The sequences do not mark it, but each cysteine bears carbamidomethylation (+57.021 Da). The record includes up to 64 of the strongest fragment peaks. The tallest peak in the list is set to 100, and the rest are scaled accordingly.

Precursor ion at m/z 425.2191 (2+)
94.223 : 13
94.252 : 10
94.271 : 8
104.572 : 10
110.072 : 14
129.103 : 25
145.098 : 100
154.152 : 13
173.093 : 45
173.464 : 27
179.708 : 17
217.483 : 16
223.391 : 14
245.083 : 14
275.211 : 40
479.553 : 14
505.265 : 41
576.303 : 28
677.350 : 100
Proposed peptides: {"TATADDKK": 0.99}
Elemental formula: C34H60N10O15; Calculated mass: 848.4240 Da; Precursor mass error: -0.4 ppm; Matched intensity: 69%; Backbone bonds with an ion: 4 of 7; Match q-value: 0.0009
Annotated peaks:
- 129.103: y1-H2O
- 145.098: a2
- 173.093: b2
- 275.211: y2
- 505.265: y4
- 576.303: y5
- 677.350: y6

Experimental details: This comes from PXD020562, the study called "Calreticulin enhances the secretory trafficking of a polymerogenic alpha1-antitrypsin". Source species: Homo sapiens. The sample: strain: Huh7.5; material: hepatoma cells; treatment: transfected with eYFP-ATZ; extract: GFP-Trap pull-down of eYFP-ATZ. Proteins were digested with trypsin. Note that fragmentation was by HCD.